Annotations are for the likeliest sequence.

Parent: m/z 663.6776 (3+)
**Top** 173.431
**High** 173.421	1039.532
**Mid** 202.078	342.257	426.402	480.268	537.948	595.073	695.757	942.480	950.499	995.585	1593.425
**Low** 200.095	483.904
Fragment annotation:
1039.532,y(9)
480.268,y(4)
950.499,b(8)
942.480,y(8)
Interpretation: KYQTVTQTPFSLDHAPR (low)

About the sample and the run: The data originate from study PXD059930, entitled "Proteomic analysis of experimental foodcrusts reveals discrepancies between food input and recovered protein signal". Digestion enzyme: trypsin. The peptide ions were fragmented by HCD; the mass spectrometer was Orbitrap Fusion.